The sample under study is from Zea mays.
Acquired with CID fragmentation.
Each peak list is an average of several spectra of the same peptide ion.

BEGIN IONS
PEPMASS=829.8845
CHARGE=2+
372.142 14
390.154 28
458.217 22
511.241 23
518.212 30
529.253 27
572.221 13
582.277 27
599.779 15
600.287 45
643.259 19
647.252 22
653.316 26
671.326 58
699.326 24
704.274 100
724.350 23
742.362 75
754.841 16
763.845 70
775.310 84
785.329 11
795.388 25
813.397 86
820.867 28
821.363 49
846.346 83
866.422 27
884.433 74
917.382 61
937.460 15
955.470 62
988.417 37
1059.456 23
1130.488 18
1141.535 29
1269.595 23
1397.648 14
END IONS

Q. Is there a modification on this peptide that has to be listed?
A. Modifications to report: none.

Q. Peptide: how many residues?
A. It has 18 residues.

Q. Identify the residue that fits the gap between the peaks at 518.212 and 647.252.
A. Observed 129.040, residue mass 129.043, matched to glutamate (E).

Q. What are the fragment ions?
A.
390.154: y3 +QEN
518.212: y5 +GA
647.252: y6 +E
704.274: y7 +G
775.310: y8 +A
846.346: y9 +A
917.382: y10 +A
988.417: y11 +A
1059.456: y12 +A
1130.488: y13 +A
458.217: b4
529.253: b5 +A
600.287: b6 +A
671.326: b7 +A
742.362: b8 +A
813.397: b9 +A
884.433: b10 +A
955.470: b11 +A
1141.535: b13 +GE
599.779: b14++ +G
1269.595: b15 +A
1397.648: b16 +Q
699.326: b16++
763.845: b17++ +E
372.142: y3-H2O
511.241: b5-H2O
582.277: b6-H2O
653.316: b7-H2O
724.350: b8-H2O
795.388: b9-H2O
866.422: b10-H2O
937.460: b11-H2O
754.841: b17-H2O++
820.867: precursor-H2O++
821.363: precursor-NH3++

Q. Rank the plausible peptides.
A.
1) EKEAAAAAAAAGEGAQEN - 99%

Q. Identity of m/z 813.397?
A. You are looking at b9 at m/z 813.397, which corresponds to the first 9 residues (EKEAAAAAA), charge 1+.

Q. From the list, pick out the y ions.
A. y3, y5, y6, y7, y8, y9, y10, y11, y12 and y13.

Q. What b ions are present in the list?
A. b4, b5, b6, b7, b8, b9, b10, b11, b13, b14, b15, b16 and b17.

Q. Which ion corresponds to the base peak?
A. That's y7 at m/z 704.274, in other words the last 7 residues (GEGAQEN), charge 1+.